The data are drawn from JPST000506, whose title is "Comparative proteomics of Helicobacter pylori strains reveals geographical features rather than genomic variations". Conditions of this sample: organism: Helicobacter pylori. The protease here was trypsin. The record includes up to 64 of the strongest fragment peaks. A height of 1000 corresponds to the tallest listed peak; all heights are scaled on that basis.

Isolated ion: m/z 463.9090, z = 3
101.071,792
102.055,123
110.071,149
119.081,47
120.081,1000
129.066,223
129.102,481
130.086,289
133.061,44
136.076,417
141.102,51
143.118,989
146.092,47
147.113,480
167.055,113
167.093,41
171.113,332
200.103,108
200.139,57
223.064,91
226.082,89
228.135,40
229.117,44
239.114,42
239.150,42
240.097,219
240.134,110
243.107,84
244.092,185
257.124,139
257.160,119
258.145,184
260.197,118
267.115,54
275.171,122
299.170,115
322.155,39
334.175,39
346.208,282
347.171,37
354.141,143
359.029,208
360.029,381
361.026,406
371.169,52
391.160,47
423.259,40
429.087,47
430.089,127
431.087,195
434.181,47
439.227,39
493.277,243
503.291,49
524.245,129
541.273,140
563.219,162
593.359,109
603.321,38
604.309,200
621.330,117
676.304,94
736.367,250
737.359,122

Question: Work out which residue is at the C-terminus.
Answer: That is lysine (K).

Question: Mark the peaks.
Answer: 101.07 imm. Q, 120.08 imm. F, 129.10 y1-H2O, 130.09 y1-NH3, 143.12 a2, 147.11 y1, 171.11 b2, 200.10 int(AQ), 200.14 int(NL-CO), 228.14 int(NL), 229.12 int(LD), 243.11 int(QN), 244.09 int(DQ), 257.12 int(QQ), 257.16 y2-H2O, 258.15 y2-NH3, 275.17 y2, 299.17 b3, 346.21 y3, 347.17 int(QFA), 371.17 int(QQN), 391.16 int(DQF), 493.28 y4, 524.25 b5-NH3, 541.27 b5, 604.31 y5-NH3, 621.33 y5, 736.37 y6

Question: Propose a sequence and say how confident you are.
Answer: {"GLQQNLDQFAQK": "confident, 99%"}

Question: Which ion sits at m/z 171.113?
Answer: The signal at m/z 171.113 is annotated b2: the first 2 residues (GL), charge 1+.

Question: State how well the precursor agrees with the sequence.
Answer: The calculated value is m/z 463.9089, and the resulting error is +0.2 ppm.

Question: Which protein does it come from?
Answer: TonB C-terminal domain-containing protein (EC574_07625, A0A438ZE24, Helicobacter pylori), residues 152 to 163 (not unique: other genes encoding it, 23).

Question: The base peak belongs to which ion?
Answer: m/z 120.081 = imm. F; the immonium ion of phenylalanine.